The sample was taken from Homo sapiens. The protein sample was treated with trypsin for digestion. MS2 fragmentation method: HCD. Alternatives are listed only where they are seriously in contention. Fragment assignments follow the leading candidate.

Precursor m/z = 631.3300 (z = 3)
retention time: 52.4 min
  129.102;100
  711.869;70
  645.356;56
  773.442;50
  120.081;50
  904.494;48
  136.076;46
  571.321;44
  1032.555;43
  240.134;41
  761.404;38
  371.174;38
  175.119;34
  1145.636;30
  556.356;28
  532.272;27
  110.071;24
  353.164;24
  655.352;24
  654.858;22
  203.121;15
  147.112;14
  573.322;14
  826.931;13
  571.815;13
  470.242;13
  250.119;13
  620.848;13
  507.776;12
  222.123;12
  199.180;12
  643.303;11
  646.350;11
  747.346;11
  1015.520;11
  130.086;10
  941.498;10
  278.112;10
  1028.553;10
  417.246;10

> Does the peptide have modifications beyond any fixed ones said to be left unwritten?
Reportable modification: yes; cyclisation to pyroglutamate on the N-terminus.

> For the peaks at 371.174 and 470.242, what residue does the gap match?
With a residue mass of 99.068, valine (V) matches the gap of 99.068.

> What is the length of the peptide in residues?
15 residues in total.

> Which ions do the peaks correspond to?
mz,ion
175.12,y1 +R
417.25,y3 +LE
532.27,y4 +D
645.36,y5 +L
773.44,y6 +K
904.49,y7 +M
1032.56,y8 +Q
1145.64,y9 +I
573.32,y9^2+
654.86,y10^2+ +Y
711.87,y11^2+ +N
761.40,y12^2+ +V
826.93,y13^2+ +M
240.13,b2 +(-17.03)-QK
371.17,b3 +M
470.24,b4 +V
747.35,b6 +NY
1015.52,y8-NH3
507.78,y8-H2O^2+
222.12,b2-H2O
353.16,b3-H2O
250.12,int NY-CO
278.11,int NY
136.08,imm(Y)

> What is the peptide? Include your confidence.
  (-17.03)-QKMVNYIQMKLDLER - 0.99

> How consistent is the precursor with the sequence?
The m/z should be 631.3305 in theory, so the error is -0.7 ppm.